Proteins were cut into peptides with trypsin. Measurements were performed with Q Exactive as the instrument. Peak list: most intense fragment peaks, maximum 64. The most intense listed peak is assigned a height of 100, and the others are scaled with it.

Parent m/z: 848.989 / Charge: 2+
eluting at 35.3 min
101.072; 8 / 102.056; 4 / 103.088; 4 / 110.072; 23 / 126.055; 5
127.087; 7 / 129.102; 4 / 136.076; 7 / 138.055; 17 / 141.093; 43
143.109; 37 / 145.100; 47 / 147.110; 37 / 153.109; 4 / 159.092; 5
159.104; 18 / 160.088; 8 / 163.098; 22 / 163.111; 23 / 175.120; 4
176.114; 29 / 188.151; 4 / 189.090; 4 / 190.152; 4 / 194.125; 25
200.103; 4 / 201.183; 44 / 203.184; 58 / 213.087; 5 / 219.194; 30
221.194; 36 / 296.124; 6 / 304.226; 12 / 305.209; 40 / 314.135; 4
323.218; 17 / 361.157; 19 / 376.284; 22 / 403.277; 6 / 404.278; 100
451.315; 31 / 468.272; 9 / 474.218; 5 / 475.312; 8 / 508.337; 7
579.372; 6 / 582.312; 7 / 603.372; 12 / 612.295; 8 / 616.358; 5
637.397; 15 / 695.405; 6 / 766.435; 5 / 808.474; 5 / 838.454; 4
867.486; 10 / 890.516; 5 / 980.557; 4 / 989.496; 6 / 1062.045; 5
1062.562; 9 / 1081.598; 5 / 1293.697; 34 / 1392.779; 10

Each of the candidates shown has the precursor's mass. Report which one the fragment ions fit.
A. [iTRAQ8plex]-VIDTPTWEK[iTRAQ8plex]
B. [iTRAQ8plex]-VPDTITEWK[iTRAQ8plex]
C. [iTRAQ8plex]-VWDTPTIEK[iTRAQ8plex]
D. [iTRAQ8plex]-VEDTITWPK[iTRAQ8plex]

Answer: B
b and y ions that find a matching peak: 5 for A, 9 for B, 3 for C and 3 for D.

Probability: 99%
Assignments:
mz,ion
102.056,imm. E
159.092,imm. W
296.124,int PDT-H2O
305.209,whole tag
314.135,int PDT
376.284,a1
404.278,b1
451.315,y1
616.358,b3
637.397,y2
766.435,y3
867.486,y4
980.557,y5
1081.598,y6
1293.697,y8